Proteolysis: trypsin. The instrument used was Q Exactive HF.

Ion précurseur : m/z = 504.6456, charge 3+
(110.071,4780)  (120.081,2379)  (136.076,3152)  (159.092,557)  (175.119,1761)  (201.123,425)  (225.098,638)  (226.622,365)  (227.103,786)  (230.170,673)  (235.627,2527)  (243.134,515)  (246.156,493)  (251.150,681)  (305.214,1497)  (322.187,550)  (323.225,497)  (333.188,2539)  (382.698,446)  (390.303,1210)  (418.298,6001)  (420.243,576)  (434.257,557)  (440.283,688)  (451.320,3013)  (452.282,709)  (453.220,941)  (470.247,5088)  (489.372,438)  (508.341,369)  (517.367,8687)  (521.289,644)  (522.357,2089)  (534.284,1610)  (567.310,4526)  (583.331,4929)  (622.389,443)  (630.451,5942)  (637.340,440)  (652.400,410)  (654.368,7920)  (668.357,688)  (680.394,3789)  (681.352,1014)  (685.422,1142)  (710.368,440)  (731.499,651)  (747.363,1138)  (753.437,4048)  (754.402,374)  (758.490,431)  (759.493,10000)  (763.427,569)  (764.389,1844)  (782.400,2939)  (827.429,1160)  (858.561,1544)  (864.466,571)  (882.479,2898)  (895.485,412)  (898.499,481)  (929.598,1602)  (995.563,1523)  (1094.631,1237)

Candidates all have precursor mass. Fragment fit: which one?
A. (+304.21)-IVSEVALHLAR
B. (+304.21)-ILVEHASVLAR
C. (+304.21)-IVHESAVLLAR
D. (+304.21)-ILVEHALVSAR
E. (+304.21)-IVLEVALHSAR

The answer is E.

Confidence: confident
Interpreted peaks: y1 +R (175.119); y2 +A (246.156); y3 +S (333.188); y4 +H (470.247); y4²⁺ (235.627); y5 +L (583.331); y6 +A (654.368); y7 +V (753.437); y8 +E (882.479); y9 +L (995.563); y10 +V (1094.631); b1 +(+304.21)-I (418.298); b2 +V (517.367); b3 +L (630.451); b4 +E (759.493); b5 +V (858.561); b6 +A (929.598); y4-NH3 (453.220); y4-H2O²⁺ (226.622); y6-NH3 (637.340); y8-H2O (864.466); a1 (390.303); a2 (489.372); a4 (731.499); internal HS (225.098); internal LE (243.134); internal LH (251.150); internal ALH (322.187); immonium H (110.071); whole tag (305.214)